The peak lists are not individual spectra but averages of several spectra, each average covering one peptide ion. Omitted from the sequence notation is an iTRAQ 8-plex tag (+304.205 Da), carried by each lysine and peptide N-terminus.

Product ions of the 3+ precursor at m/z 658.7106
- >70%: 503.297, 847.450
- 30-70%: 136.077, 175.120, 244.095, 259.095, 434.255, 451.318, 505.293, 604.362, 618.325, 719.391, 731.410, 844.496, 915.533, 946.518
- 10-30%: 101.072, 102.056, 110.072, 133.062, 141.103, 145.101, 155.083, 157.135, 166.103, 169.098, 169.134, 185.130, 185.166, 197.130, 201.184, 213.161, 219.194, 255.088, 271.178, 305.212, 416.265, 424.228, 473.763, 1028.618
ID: EAVN[+0.9840]QVIALLDSGALR
Assignment confidence: 99%
Modified residues: deamidation on N4 | Calculated mass: 1973.1100 Da | Intensity explained: 70% | Backbone bonds with an ion: 13 of 15
What each peak is: imm. Q = 101.072; imm. E = 102.056; int. IA-CO = 157.135; y1 = 175.120; int. IA = 185.130; int. VI-CO = 185.166; int. VI = 213.161; int. N[+0.9840]Q = 244.095; y2-NH3 = 271.178; intact tag = 305.212; y4 = 416.265; b1 = 434.255; y5 = 503.297; b2 = 505.293; b3 = 604.362; y6 = 618.325; b4 = 719.391; y7 = 731.410; y8 = 844.496; b5 = 847.450; y9 = 915.533; b6 = 946.518; y10 = 1028.618

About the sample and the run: Species: Escherichia coli. Fragmentation | HCD.